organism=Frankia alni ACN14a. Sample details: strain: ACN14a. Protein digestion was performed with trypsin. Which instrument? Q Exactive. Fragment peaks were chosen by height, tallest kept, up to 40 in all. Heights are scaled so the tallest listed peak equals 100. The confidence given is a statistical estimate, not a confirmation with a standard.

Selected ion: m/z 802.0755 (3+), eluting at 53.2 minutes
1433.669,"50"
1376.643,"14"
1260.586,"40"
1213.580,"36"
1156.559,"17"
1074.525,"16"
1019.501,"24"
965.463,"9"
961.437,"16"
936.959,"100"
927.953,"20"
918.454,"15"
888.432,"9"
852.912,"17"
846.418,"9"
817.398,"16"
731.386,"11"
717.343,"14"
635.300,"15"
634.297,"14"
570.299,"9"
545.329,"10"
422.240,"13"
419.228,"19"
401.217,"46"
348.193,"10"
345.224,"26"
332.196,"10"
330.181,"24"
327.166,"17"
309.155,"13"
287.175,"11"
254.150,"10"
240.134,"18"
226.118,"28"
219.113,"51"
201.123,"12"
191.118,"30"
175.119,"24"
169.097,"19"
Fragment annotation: [(169.097, "int(PA)"), (175.119, "y1"), (191.118, "a2"), (201.123, "int(LS)"), (219.113, "b2"), (240.134, "int(PAA)"), (327.166, "int(PAAS)"), (332.196, "b3"), (345.224, "y3"), (401.217, "b4-H2O"), (419.228, "b4"), (717.343, "y13++"), (817.398, "y7"), (852.912, "y16++"), (888.432, "y17++"), (918.454, "y8"), (927.953, "y18-H2O++"), (936.959, "y18++"), (1019.501, "y9"), (1156.559, "y10"), (1213.580, "y11"), (1376.643, "y12"), (1433.669, "y13")]
Rank 1: FALSLPAASIGYGHTTEEVDAVR (confidence 99%)
Mods: none
Theoretical neutral mass: 2403.2070 Da
Precursor mass error: -1.0 ppm
Share of listed intensity explained: 70%
Backbone bonds with an ion: 15 of 22
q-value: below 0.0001
Source protein: DUF664 domain-containing protein (FRAAL5529, Q0REE8)
Residues: 75-97
Taxon: Frankia alni
Neutral mass: 2403.205 Da